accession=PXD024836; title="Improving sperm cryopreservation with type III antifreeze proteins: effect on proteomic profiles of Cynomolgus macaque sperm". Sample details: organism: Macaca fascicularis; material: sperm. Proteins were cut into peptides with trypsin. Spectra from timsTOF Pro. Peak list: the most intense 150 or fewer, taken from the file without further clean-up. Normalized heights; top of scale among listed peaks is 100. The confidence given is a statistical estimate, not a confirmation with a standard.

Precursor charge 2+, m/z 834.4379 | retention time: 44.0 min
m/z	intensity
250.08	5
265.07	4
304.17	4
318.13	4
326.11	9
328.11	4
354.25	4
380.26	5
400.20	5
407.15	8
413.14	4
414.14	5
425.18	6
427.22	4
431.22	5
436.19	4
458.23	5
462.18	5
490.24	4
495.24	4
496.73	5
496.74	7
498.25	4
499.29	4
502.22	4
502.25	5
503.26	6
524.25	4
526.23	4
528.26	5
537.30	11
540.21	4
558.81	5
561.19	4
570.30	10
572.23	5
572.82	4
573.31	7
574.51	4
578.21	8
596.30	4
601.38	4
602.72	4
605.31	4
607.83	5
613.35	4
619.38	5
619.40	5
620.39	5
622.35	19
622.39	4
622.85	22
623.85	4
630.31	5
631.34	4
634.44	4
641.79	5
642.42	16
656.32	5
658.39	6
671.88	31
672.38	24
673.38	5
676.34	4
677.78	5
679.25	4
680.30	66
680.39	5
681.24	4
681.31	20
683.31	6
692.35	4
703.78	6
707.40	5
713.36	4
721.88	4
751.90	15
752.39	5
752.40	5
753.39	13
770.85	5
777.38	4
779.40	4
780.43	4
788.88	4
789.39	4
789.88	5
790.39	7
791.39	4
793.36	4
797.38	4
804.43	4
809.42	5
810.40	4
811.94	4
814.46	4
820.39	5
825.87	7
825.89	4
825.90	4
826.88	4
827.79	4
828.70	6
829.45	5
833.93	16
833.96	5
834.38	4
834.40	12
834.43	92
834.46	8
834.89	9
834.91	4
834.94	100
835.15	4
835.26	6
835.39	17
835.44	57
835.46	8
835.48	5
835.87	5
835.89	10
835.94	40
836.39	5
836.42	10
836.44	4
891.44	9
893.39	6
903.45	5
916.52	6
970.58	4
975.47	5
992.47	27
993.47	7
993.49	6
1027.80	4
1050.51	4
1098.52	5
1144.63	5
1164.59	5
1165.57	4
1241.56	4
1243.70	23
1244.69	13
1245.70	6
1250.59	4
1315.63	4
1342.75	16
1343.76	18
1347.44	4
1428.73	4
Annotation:
326.11	y2 +C[Carbamidomethyl]F
425.18	y3 +V
524.25	y4 +V
721.88	y13++
354.25	b3 +KPK
619.40	b6 +PPA
537.30	b10++
1144.63	b11 +A
572.82	b11++
1243.70	b12 +V
622.35	b12++
1342.75	b13 +V
671.88	b13++
751.90	b14++ +C[Carbamidomethyl]
713.36	y13-NH3++
601.38	b6-H2O
613.35	b12-H2O++
834.43	precursor++
622.85	b12++ M+1
672.38	b13++ M+1
752.40	b14++ M+1
1244.69	b12 M+1
1245.70	b12 M+2
1343.76	b13 M+1
Putative IDs:
  KPKPPAPEDLAVVC[Carbamidomethyl]F [99%]
Explained intensity: 27%
Bond coverage: 8 of 14
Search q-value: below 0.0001
Stretches of unproven order: K1-P2, P4-A6, P7-L10